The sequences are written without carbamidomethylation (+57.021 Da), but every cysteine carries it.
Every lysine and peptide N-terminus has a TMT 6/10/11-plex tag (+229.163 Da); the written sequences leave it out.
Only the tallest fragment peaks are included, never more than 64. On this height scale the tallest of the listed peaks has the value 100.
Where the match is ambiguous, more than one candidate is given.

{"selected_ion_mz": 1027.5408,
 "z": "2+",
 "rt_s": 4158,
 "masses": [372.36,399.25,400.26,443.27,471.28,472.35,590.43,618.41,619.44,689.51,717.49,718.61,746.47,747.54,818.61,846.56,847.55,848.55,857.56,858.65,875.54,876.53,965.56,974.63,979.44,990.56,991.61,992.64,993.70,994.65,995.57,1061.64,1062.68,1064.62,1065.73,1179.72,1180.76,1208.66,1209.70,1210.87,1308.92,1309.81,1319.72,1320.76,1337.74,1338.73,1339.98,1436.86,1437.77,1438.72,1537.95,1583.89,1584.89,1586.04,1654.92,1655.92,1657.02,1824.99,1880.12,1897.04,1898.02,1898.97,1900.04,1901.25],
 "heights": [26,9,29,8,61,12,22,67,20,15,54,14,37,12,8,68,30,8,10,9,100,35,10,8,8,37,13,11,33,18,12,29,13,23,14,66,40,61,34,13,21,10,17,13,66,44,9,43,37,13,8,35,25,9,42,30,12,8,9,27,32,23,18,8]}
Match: GIAFVEFADETQASLAR
Est. probability: 0.99
Chemical formula: C89[13C]4H145N22[15N]O29 | Theoretical neutral mass: 2053.0683 Da | Precursor error: -0.6 ppm | Matched intensity: 84% | Bond coverage: 11 of 16 | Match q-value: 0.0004 | Protein match: RRM domain-containing protein (PECAL_6P05510, A0A8J2X4I1) | Protein positions: 179-195 | Neutral mass: 2053.067 Da | Order not fixed by the main ion series: G1-I2, T11-Q12, A13-A16
Ion assignments:
746.47: y7
875.54: y8
990.56: y9
1061.64: y10
1208.66: y11
1337.74: y12
1436.86: y13
1583.89: y14
1654.92: y15
400.26: b2
471.28: b3
618.41: b4
717.49: b5
846.56: b6
993.70: b7
1064.62: b8
1179.72: b9
1537.95: b12
1880.12: b16
857.56: y8-18
1319.72: y12-18
372.36: a2
443.27: a3
590.43: a4
689.51: a5
818.61: a6
965.56: a7
472.35: b3 isotope
619.44: b4 isotope
718.61: b5 isotope
747.54: y7 isotope
847.55: b6 isotope
876.53: y8 isotope
991.61: y9 isotope
994.65: b7 isotope
1062.68: y10 isotope
1065.73: b8 isotope
1180.76: b9 isotope
1209.70: y11 isotope
1320.76: y12-18 isotope
1338.73: y12 isotope
1437.77: y13 isotope
1584.89: y14 isotope
1655.92: y15 isotope

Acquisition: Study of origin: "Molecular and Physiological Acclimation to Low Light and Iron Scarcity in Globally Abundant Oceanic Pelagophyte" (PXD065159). The material is from Pelagomonas calceolata. Sample details: strain: CCMP1756; material: cells; medium: Aquil synthetic seawater; mixed conditions: iron replete, deplete and resupply at high and low light, day and night, plus pooled reference; fraction: 9. Digestion of the proteins employed trypsin. Mass spectrometer LTQ Orbitrap Velos, fragmentation CID. Expect fragment mass errors of up to 0.5 m/z.